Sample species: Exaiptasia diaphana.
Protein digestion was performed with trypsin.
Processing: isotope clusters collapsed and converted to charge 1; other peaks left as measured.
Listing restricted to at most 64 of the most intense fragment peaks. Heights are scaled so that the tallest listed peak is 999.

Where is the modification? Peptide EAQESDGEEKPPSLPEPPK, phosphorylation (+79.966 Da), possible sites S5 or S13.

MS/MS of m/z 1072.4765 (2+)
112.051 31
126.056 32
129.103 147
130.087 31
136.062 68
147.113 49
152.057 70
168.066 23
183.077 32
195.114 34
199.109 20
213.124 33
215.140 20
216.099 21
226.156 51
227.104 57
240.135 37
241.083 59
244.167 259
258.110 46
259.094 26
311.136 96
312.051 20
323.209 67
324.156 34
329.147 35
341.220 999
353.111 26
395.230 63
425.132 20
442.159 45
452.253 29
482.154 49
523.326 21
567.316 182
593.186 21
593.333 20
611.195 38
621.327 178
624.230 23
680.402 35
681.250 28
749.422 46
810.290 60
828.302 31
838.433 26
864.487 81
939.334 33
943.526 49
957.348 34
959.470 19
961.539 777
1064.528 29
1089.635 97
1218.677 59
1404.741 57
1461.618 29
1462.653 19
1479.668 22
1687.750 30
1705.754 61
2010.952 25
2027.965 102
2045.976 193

S5, not S13, is consistent with y8 at 864.487, y9 at 961.539 and y10 at 1089.635. The residue carrying it is S5: EAQES[Phospho]DGEEKPPSLPEPPK.

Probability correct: 0.99
Fragment annotation: y1-H2O at 129.103, y1-NH3 at 130.087, y1 at 147.113, b2-H2O at 183.077, internal PP at 195.114, internal PE-CO at 199.109, y2-H2O at 226.156, internal PE at 227.104, internal EE-H2O at 241.083, y2 at 244.167, internal QE at 258.110, internal EE at 259.094, b3-H2O at 311.136, y3-H2O at 323.209, internal PEP at 324.156, b3 at 329.147, y3 at 341.220, internal PPSL at 395.230, y4-H2O at 452.253, y5 at 567.316, internal PPSLPE at 621.327, y6 at 680.402, y7-H2O at 749.422, b8-H3PO4 at 828.302, y8 at 864.487, y9-H2O at 943.526, b9-H3PO4 at 957.348, y9 at 961.539, y10 at 1089.635, y11 at 1218.677, y13 at 1404.741, b14-H3PO4 at 1479.668, b16-H3PO4 at 1705.754